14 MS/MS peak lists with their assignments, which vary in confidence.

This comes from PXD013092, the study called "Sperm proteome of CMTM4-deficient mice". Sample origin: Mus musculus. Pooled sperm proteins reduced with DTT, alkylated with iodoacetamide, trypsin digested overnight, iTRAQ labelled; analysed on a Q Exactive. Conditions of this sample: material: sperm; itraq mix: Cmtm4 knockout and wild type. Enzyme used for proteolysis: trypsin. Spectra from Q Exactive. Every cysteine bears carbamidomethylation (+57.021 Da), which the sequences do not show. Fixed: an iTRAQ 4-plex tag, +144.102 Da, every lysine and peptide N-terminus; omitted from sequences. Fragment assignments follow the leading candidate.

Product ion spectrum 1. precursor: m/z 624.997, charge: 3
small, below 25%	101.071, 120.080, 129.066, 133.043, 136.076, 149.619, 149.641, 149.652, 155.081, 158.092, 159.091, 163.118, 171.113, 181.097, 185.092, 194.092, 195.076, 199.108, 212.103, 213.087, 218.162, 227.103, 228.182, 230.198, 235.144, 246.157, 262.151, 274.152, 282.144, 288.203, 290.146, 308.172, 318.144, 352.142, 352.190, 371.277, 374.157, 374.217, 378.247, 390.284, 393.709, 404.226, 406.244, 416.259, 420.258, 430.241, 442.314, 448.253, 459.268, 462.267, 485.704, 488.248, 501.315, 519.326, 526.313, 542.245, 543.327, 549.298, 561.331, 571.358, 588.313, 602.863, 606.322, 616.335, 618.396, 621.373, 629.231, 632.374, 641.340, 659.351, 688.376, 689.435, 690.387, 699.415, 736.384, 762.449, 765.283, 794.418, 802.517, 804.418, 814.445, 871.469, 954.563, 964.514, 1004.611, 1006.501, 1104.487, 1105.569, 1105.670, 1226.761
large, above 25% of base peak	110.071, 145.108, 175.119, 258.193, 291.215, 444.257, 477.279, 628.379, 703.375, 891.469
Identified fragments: {"y1": 291.22, "y2": 406.24, "y3": 477.28, "y4": 606.32, "y5": 703.38, "y5²⁺": 352.19, "y6": 804.42, "b1": 258.19, "b2": 371.28, "b3": 442.31, "b4": 571.36, "b5": 628.38, "b6": 699.42, "b7": 814.45, "b8": 871.47, "y3-H2O": 459.27, "y4-H2O": 588.31, "y6-H2O²⁺": 393.71, "a1": 230.20, "tag ion": 145.11}
Ranking:
  IIAEGAN(deam)GPTTPEADK, probability 0.90
Formula: C75[13C]6H133N19[15N]2O29 | Calculated mass: 1871.9720 Da | Matched intensity: 40% | Bond coverage: 14 of 15 | Residues the ladder does not order: P9-T10

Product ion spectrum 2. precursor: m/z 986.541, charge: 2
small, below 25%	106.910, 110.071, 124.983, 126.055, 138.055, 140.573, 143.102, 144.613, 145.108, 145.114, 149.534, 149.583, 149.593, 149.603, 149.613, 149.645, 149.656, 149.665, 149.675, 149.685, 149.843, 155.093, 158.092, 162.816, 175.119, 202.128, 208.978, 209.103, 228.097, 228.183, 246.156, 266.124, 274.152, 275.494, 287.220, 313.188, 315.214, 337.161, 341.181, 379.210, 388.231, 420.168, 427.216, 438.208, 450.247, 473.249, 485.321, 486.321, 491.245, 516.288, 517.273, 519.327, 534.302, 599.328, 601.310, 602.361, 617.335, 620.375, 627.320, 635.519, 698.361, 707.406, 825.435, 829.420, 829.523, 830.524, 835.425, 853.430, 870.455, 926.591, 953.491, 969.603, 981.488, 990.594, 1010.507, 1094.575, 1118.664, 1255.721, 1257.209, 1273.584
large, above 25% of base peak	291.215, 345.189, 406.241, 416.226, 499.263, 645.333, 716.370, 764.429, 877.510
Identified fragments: {"y1": 291.22, "y2": 406.24, "y3": 519.33, "y4": 620.38, "y5": 707.41, "y6": 764.43, "y7": 877.51, "y8": 990.59, "y9": 1118.66, "y10": 1255.72, "b1": 274.15, "b2": 345.19, "b3": 416.23, "b4": 517.27, "b5": 645.33, "b6": 716.37, "b7": 853.43, "b8": 981.49, "b8²⁺": 491.25, "b9": 1094.58, "y4-H2O": 602.36, "b4-H2O": 499.26, "b5-H2O": 627.32, "b6-H2O": 698.36, "b7-H2O": 835.43, "a1": 246.16, "a3": 388.23, "a5": 617.34, "a7": 825.44, "a8": 953.49, "internal AH": 209.10, "internal HQ": 266.12, "internal QAH": 337.16, "internal HQI": 379.21, "internal TQAH": 438.21, "internal AHQI": 450.25, "imm(H)": 110.07, "tag ion": 145.11}
Ranking:
  EAATQAHQILGSTIDK via the M+1 peak, probability 0.99
Formula: C79[13C]6H143N23[15N]2O28 | Calculated mass: 1970.0676 Da | Matched intensity: 72% | Bond coverage: 15 of 15 | Residues the ladder does not order: none

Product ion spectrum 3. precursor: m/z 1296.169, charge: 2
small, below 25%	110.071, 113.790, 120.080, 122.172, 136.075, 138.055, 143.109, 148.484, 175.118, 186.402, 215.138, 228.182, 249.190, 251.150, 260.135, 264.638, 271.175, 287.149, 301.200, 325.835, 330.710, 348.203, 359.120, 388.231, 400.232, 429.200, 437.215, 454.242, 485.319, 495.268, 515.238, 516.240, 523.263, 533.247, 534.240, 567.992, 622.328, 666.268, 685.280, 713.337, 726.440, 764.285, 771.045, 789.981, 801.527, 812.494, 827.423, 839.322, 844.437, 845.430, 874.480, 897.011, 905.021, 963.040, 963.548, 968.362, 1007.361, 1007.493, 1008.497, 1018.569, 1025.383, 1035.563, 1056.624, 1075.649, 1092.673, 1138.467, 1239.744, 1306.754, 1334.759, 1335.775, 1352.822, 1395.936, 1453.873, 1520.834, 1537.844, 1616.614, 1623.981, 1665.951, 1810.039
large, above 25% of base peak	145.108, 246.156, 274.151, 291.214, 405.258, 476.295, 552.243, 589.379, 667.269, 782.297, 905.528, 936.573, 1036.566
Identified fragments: {"y1": 291.21, "y2": 405.26, "y3": 476.30, "y4": 589.38, "y5": 726.44, "y7": 936.57, "y8": 1092.67, "y9": 1239.74, "y10": 1352.82, "y11": 1453.87, "y13": 1623.98, "y13²⁺": 812.49, "y15": 1810.04, "y15²⁺": 905.53, "y16²⁺": 963.04, "b1": 274.15, "b2": 437.22, "b3": 552.24, "b4": 667.27, "b5": 782.30, "b6": 839.32, "b7": 968.36, "b8": 1025.38, "b9": 1138.47, "y2-NH3": 388.23, "y8-NH3": 1075.65, "y15-NH3²⁺": 897.01, "b5-H2O": 764.29, "b8-H2O": 1007.36, "a1": 246.16, "internal IT": 215.14, "internal LH": 251.15, "internal PLH": 348.20, "internal N(deam)GEG": 359.12, "imm(H)": 110.07, "imm(F)": 120.08, "imm(Y)": 136.08, "tag ion": 145.11, "y16²⁺ 13C": 963.55}
Ranking:
  EYDDN(deam)GEGITIFRPLHLANK, probability 0.99
Formula: C110[13C]6H179N29[15N]2O36 | Calculated mass: 2590.3271 Da | Matched intensity: 69% | Bond coverage: 18 of 19 | Residues the ladder does not order: P14-L15

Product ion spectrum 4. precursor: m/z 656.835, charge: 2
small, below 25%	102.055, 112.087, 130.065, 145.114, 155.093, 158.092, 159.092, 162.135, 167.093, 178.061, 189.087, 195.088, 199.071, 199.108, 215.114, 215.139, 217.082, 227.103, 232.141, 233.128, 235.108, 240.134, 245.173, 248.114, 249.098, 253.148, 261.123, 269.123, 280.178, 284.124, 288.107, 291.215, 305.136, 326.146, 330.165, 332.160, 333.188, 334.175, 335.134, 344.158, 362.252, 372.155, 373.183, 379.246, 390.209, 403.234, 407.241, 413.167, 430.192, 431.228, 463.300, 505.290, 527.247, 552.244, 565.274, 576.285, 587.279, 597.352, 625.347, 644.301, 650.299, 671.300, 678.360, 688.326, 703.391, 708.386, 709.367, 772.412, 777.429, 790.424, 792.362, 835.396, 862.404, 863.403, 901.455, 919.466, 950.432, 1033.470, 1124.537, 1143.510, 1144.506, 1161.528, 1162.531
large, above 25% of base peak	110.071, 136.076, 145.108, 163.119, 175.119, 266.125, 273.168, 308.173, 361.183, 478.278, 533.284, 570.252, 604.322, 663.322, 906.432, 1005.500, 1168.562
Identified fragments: {"y1": 175.12, "y3": 361.18, "y5": 587.28, "y6": 688.33, "y7": 835.40, "y8": 906.43, "y9": 1005.50, "b1": 308.17, "b2": 407.24, "b3": 478.28, "b4": 625.35, "y1-NH3": 158.09, "y3-NH3": 344.16, "y5-NH3": 570.25, "y6-NH3": 671.30, "b5-H2O": 708.39, "a1": 280.18, "a2": 379.25, "a4": 597.35, "internal PEG": 284.12, "internal PEGE": 413.17, "imm(E)": 102.06, "imm(R-NH3)": 112.09, "imm(Y)": 136.08, "tag ion": 145.11}
Ranking:
  YVAFTPEGER, probability 0.99
Formula: C57[13C]3H89N14[15N]O18 | Calculated mass: 1311.6581 Da | Matched intensity: 31% | Bond coverage: 7 of 9 | Residues the ladder does not order: P6-E7, G8-E9

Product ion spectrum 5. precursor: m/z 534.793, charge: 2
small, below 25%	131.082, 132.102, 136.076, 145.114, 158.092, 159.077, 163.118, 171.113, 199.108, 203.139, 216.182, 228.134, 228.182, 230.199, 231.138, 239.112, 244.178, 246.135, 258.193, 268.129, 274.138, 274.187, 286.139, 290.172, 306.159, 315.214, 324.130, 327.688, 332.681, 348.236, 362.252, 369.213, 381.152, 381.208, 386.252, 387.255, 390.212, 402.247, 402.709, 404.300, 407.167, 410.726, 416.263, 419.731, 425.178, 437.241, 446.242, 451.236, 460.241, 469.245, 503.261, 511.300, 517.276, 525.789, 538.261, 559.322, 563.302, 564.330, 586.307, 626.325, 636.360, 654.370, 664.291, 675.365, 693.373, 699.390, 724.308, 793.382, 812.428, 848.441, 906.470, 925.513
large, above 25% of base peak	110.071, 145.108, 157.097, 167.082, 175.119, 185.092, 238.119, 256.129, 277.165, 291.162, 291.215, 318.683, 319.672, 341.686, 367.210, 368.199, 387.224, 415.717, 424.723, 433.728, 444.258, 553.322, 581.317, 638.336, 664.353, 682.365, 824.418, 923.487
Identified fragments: {"y1": 132.10, "y2": 203.14, "y3": 290.17, "y4": 387.22, "b1": 258.19, "b2": 315.21, "b3": 444.26, "b4": 581.32, "b4²⁺": 291.16, "b5": 682.37, "b5²⁺": 341.69, "b6²⁺": 390.21, "b7²⁺": 433.73, "b8²⁺": 469.25, "y4-H2O": 369.21, "y8-H2O": 793.38, "b4-H2O": 563.30, "b5-H2O": 664.35, "b5-H2O²⁺": 332.68, "b6-H2O²⁺": 381.21, "b7-H2O": 848.44, "b7-H2O²⁺": 424.72, "b8-H2O²⁺": 460.24, "a1": 230.20, "a3": 416.26, "a4": 553.32, "a5": 654.37, "precursor-H2O²⁺": 525.79, "internal PSA-H2O": 238.12, "internal PSA": 256.13, "internal TPS-H2O": 268.13, "internal TPS": 286.14, "internal GEH": 324.13, "internal GEHT": 425.18, "imm(H)": 110.07, "tag ion": 145.11}
Ranking:
  IGEHTPSAL, probability 0.99
Formula: C44[13C]3H77N12[15N]O15 | Calculated mass: 1067.5733 Da | Matched intensity: 49% | Bond coverage: 8 of 8 | Residues the ladder does not order: none

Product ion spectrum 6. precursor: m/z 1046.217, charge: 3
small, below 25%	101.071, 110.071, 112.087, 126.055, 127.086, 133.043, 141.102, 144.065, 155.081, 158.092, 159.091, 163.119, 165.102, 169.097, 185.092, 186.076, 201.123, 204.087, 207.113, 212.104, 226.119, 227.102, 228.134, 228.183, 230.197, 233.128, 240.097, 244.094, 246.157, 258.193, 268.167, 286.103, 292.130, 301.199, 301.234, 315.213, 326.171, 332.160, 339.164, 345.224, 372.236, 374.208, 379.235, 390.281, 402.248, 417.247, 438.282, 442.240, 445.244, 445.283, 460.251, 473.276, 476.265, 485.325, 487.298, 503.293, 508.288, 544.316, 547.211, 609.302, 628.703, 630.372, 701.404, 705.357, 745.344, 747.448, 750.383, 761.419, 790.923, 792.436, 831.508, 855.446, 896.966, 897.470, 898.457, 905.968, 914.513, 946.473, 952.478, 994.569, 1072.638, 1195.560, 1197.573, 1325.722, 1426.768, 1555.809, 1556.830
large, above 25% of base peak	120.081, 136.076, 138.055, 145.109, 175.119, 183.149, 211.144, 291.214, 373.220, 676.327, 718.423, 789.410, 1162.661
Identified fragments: {"y1": 175.12, "y2": 246.16, "y3": 345.22, "y4": 508.29, "y6": 718.42, "y7": 831.51, "y8": 994.57, "y10": 1162.66, "y11": 1325.72, "y12": 1426.77, "y13": 1555.81, "y14²⁺": 914.51, "b1": 258.19, "b2": 373.22, "b3": 460.25, "b5": 676.33, "b6": 789.41, "b7": 952.48, "b9": 1195.56, "b11²⁺": 790.92, "b12²⁺": 855.45, "b13²⁺": 905.97, "y1-NH3": 158.09, "y6-NH3": 701.40, "b3-H2O": 442.24, "b13-H2O²⁺": 896.97, "a1": 230.20, "a6": 761.42, "internal PA-CO": 141.10, "internal PA": 169.10, "internal LP-CO": 183.15, "internal LP": 211.14, "internal NE": 244.09, "internal YPA": 332.16, "internal YLP": 374.21, "internal KE": 402.25, "internal PAYL": 445.24, "internal PLYV": 473.28, "internal KET": 503.29, "internal PLYVA": 544.32, "imm(R-NH3)": 112.09, "imm(Y)": 136.08, "tag ion": 145.11, "b13-H2O²⁺ 13C": 897.47}
Ranking:
  LDSTDIYNELKETYPAYLPLYVAR via the M+1 peak, probability 0.99
Formula: C140[13C]6H223N31[15N]2O43 | Calculated mass: 3134.6420 Da | Matched intensity: 60% | Bond coverage: 19 of 23 | Residues the ladder does not order: T4-D5, N8-E9, P15-A16, P19-L20

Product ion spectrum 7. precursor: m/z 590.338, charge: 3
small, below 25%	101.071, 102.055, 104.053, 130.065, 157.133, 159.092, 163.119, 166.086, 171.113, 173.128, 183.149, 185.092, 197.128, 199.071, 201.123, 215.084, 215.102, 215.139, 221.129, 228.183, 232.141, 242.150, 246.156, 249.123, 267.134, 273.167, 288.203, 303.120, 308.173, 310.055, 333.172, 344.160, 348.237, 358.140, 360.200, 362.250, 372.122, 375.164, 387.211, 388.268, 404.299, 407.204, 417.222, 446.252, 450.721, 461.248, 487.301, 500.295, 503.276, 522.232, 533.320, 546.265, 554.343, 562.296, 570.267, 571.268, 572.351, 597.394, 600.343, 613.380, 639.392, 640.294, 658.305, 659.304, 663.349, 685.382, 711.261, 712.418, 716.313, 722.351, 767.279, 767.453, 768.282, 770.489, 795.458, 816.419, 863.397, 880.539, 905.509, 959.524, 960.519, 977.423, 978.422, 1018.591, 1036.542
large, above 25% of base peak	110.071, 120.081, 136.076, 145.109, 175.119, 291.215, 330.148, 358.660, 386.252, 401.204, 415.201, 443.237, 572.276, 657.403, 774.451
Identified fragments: {"y1": 175.12, "y2": 288.20, "y5": 639.39, "y6": 767.45, "y7": 880.54, "b1": 273.17, "b2": 386.25, "b4": 554.34, "b5": 685.38, "b6": 816.42, "imm(Q)": 101.07, "imm(M)": 104.05, "imm(H)": 110.07, "tag ion": 145.11}
Ranking:
  QLPAMMALQTLHLR via the M+2 peak, probability 0.90
Formula: C75[13C]3H135N22[15N]O19S2 | Calculated mass: 1765.9817 Da | Matched intensity: 18% | Bond coverage: 10 of 13 | Residues the ladder does not order: P3-A4, T10-H12

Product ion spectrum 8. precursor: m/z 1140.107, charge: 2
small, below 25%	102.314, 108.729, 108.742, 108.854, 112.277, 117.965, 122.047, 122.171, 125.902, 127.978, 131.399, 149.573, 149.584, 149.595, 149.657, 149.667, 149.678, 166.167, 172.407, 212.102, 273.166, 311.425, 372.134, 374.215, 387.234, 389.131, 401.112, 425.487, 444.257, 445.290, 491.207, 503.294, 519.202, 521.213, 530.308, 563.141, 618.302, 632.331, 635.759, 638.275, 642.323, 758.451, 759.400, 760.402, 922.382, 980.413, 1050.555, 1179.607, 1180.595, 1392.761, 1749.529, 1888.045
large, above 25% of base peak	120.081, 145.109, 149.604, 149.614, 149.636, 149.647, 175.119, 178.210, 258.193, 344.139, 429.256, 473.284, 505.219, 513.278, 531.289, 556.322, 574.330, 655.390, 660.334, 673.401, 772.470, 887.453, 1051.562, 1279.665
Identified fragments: {"y1": 175.12, "y8": 758.45, "y10": 1050.56, "y11": 1179.61, "y14²⁺": 760.40, "b1": 258.19, "b2": 387.23, "b3": 444.26, "b4": 531.29, "b5": 660.33, "b6": 759.40, "b7": 887.45, "b4-H2O": 513.28, "b5-H2O": 642.32, "a4": 503.29, "tag ion": 145.11, "y10 13C": 1051.56}
Ranking:
  LEGSEVQLVEYEASAAGLIR via the M+1 peak, probability 0.99
Formula: C97[13C]3H164N25[15N]O34 | Calculated mass: 2277.1974 Da | Matched intensity: 28% | Bond coverage: 11 of 19 | Residues the ladder does not order: L8-V9, Y11-E12, A13-I19

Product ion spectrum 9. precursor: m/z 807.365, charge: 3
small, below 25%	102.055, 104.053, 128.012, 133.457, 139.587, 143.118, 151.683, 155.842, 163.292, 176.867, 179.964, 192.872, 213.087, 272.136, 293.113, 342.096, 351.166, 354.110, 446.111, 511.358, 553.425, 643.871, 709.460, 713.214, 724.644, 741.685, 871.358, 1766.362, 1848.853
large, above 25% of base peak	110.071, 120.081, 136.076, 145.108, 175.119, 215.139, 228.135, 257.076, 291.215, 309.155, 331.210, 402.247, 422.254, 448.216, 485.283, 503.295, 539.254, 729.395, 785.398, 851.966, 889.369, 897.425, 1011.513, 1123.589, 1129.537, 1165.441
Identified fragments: {"y1": 175.12, "y4": 539.25, "y7": 897.43, "y9": 1123.59, "b3": 448.22, "b7": 889.37, "b9": 1165.44, "b7-H2O": 871.36, "imm(E)": 102.06, "imm(M)": 104.05, "imm(Y)": 136.08, "tag ion": 145.11}
Ranking:
  TSDPDNDM(ox)EMIINMLYNSR via the M+1 peak, probability 0.80

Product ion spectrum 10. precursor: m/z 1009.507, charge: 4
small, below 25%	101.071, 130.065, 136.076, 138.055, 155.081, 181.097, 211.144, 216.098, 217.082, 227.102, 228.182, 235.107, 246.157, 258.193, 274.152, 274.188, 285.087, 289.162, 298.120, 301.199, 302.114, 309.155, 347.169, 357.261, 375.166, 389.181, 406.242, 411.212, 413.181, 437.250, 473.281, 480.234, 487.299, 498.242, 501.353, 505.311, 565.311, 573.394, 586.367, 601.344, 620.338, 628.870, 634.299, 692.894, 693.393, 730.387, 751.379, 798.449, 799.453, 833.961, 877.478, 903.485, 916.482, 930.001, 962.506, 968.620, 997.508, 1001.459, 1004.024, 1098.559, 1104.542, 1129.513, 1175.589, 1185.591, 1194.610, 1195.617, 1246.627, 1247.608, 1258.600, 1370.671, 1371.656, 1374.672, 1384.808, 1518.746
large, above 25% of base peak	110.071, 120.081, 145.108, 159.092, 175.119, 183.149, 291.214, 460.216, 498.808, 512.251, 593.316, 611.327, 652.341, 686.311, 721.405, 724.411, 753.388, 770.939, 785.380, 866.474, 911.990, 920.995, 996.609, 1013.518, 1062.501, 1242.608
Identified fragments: {"y1": 175.12, "y2": 274.19, "y3": 437.25, "y4": 565.31, "y5": 652.34, "y6": 753.39, "y7": 866.47, "y8": 997.51, "y9": 1098.56, "y10": 1185.59, "y11": 1242.61, "y12": 1370.67, "b1": 274.15, "b2": 411.21, "b3": 498.24, "b4": 611.33, "b5": 724.41, "b6": 996.61, "b6²⁺": 498.81, "b8²⁺": 628.87, "b9²⁺": 692.89, "b10²⁺": 721.41, "b11²⁺": 770.94, "b12²⁺": 799.45, "b15²⁺": 930.00, "b15³⁺": 620.34, "b3-H2O": 480.23, "b4-H2O": 593.32, "b13-H2O²⁺": 833.96, "b14-H2O²⁺": 877.48, "b15-H2O²⁺": 921.00, "a1": 246.16, "a6": 968.62, "internal PL-CO": 183.15, "internal PL": 211.14, "internal SQ": 216.10, "internal WD": 302.11, "internal PYQ": 389.18, "internal PLWD": 512.25, "imm(Q)": 101.07, "imm(H)": 110.07, "imm(F)": 120.08, "imm(Y)": 136.08, "imm(W)": 159.09, "tag ion": 145.11, "b9²⁺ 13C": 693.39}
Ranking:
  EHSLIKPYQGVGSSSM(ox)PLWDFQGSTMLTSQYVR via the M+1 peak, probability 0.65
  EHSLIKPYQGVGSSSMPLW(ox)DFQGSTMLTSQYVR via the M+1 peak, probability 0.15
  EHSLIKPYQGVGSSSMP(ox)LWDFQGSTMLTSQYVR via the M+1 peak, probability 0.15
These differ only in where the modification sits.

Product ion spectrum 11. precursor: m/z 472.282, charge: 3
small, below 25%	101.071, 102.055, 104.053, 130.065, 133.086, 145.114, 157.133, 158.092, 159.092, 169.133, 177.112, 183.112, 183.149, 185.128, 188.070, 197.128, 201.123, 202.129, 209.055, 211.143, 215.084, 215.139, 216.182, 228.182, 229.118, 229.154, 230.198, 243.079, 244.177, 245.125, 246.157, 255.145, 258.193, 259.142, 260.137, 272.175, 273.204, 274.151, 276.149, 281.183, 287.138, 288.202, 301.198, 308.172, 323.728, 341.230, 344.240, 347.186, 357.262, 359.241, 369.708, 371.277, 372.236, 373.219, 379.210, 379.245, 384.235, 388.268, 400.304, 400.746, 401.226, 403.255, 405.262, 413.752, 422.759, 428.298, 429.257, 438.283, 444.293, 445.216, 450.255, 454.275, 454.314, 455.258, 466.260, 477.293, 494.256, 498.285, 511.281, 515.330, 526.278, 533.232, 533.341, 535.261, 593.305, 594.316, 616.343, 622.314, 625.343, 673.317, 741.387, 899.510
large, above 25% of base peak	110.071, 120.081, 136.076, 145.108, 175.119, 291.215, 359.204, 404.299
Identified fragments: none
Ranking: no peptide assigned

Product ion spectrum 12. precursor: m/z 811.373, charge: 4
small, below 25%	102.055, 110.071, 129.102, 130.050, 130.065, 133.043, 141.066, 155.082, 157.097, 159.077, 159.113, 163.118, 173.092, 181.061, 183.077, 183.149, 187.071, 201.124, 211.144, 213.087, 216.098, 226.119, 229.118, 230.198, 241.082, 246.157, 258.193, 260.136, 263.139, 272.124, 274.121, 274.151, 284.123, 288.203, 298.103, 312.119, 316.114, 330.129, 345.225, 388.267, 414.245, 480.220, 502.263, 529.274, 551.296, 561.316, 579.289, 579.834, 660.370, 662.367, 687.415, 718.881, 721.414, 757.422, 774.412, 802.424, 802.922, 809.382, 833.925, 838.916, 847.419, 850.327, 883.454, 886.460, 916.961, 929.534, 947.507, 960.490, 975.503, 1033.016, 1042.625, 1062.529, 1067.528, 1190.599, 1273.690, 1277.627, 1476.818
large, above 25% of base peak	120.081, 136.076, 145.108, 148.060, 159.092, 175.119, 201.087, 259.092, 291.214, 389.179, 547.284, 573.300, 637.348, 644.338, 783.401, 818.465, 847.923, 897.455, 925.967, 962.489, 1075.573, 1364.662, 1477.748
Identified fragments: {"y1": 148.06, "b1": 274.15, "b2": 389.18, "b3": 502.26, "b4": 573.30, "b5": 644.34, "b6": 757.42, "b7": 886.46, "b8²⁺": 579.83, "b9": 1273.69, "b9²⁺": 637.35, "b10²⁺": 718.88, "b11²⁺": 783.40, "b12²⁺": 847.92, "b13²⁺": 897.46, "b14²⁺": 925.97, "b15²⁺": 975.50, "b16²⁺": 1033.02, "y1-H2O": 130.05, "y2-H2O": 259.09, "y3-H2O": 316.11, "b12-H2O²⁺": 838.92, "b14-H2O²⁺": 916.96, "b17-H2O²⁺": 1067.53, "a1": 246.16, "internal GVD": 272.12, "internal EAE-H2O": 312.12, "internal EAE": 330.13, "internal KDY": 551.30, "imm(E)": 102.06, "imm(Y)": 136.08, "tag ion": 145.11}
Ranking:
  EDLAALEKDYEEVGVDSVEAEAEEGEE, probability 0.99
Formula: C131[13C]6H212N30[15N]2O58 | Calculated mass: 3241.4765 Da | Matched intensity: 40% | Bond coverage: 17 of 26 | Residues the ladder does not order: S17-E26

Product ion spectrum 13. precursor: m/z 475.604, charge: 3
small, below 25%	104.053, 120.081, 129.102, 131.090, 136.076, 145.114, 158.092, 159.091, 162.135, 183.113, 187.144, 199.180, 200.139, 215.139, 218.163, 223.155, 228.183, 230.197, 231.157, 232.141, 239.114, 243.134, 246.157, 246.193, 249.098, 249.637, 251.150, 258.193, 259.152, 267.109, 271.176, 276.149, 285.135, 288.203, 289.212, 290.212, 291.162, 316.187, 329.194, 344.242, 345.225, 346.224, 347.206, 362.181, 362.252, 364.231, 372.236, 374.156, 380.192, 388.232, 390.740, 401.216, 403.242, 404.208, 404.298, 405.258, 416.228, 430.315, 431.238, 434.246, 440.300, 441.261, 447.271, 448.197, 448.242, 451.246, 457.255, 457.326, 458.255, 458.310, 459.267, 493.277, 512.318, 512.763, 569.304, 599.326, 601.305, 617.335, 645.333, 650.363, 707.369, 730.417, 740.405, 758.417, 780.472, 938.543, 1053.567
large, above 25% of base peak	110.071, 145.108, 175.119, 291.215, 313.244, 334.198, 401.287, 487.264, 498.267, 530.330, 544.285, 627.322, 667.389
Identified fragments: {"y1": 175.12, "y2": 288.20, "y3": 401.29, "y4": 530.33, "y5": 667.39, "y5²⁺": 334.20, "y6": 780.47, "y6²⁺": 390.74, "y7²⁺": 441.26, "y8": 938.54, "y9": 1053.57, "b1": 259.15, "b2": 372.24, "b3": 487.26, "b4": 544.29, "b5": 645.33, "b6": 758.42, "b7²⁺": 448.24, "b8²⁺": 512.76, "b9²⁺": 569.30, "y1-NH3": 158.09, "y2-NH3": 271.18, "y4-H2O": 512.32, "y5-NH3": 650.36, "b5-H2O": 627.32, "b6-H2O": 740.41, "b10-NH3²⁺": 617.34, "a1": 231.16, "a2": 344.24, "a3": 459.27, "a6": 730.42, "internal TL-CO": 187.14, "internal TL": 215.14, "internal LH-CO": 223.16, "internal HE-CO": 239.11, "internal EL": 243.13, "internal HE-H2O": 249.10, "internal LH": 251.15, "internal HE": 267.11, "internal LHE-H2O": 362.18, "internal LHE": 380.19, "internal LHEL": 493.28, "imm(H)": 110.07, "tag ion": 145.11}
Ranking:
  NLN(deam)GTLHELLR, probability 0.99
Formula: C59[13C]3H105N18[15N]O19 | Calculated mass: 1423.7905 Da | Matched intensity: 60% | Bond coverage: 10 of 10 | Residues the ladder does not order: none

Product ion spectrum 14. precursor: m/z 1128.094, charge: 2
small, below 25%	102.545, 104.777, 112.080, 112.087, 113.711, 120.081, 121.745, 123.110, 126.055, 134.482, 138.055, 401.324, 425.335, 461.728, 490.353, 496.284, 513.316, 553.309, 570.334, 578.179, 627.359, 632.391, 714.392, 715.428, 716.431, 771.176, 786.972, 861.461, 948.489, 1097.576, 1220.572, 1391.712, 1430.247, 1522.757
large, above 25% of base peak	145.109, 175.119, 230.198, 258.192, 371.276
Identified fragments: {"y1": 175.12, "y5": 513.32, "y6": 570.33, "y7": 627.36, "y8": 714.39, "y9": 861.46, "y10": 948.49, "b1": 258.19, "b2": 371.28, "b5": 632.39, "y5-NH3": 496.28, "y6-NH3": 553.31, "b6-H2O": 715.43, "a1": 230.20, "a3": 490.35, "imm(R-NH3)": 112.09, "imm(F)": 120.08, "tag ion": 145.11, "b6-H2O 13C": 716.43}
Ranking:
  LIFGGTMGSNALSFSGGPGALR via the M+1 peak, probability 0.90
Formula: C97[13C]3H160N27[15N]O29S | Calculated mass: 2253.1698 Da | Matched intensity: 71% | Bond coverage: 10 of 21 | Residues the ladder does not order: F3-G5, T6-L12, P18-L21